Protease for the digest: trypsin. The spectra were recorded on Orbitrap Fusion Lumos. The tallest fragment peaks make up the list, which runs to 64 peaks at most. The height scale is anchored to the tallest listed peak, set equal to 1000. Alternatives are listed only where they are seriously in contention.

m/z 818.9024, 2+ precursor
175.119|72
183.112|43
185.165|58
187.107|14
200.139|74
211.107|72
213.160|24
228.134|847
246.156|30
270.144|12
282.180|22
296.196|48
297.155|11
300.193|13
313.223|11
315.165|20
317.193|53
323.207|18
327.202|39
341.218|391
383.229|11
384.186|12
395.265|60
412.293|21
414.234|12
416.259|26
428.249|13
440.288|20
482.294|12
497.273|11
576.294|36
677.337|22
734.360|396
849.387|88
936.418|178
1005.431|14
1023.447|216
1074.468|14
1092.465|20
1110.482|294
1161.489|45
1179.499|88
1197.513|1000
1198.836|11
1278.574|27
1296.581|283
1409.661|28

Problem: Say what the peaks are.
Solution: 175.119 = y1; 246.156 = y2; 317.193 = y3; 416.259 = y4; 576.294 = y5; 677.337 = y6; 734.360 = y7; 849.387 = y8; 936.418 = y9; 1023.447 = y10; 1110.482 = y11; 1197.513 = y12; 1296.581 = y13; 1409.661 = y14; 228.134 = b2; 341.218 = b3; 440.288 = b4; 1005.431 = y10-H2O; 1092.465 = y11-H2O; 1179.499 = y12-H2O; 1278.574 = y13-H2O; 211.107 = b2-NH3; 323.207 = b3-H2O; 200.139 = a2; 313.223 = a3; 412.293 = a4; 185.165 = int. LV-CO; 187.107 = int. VS; 213.160 = int. LV; 282.180 = int. LVS-H2O; 300.193 = int. LVS; 327.202 = int. NLV; 414.234 = int. NLVS

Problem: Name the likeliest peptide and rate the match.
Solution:
1. LNLVSSSSDGTC[Carbamidomethyl]VAAR: 99%

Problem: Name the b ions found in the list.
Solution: b2, b3 and b4.

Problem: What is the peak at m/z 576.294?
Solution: That's y5 at m/z 576.294, in other words the last 5 residues (CVAAR), charge 1+.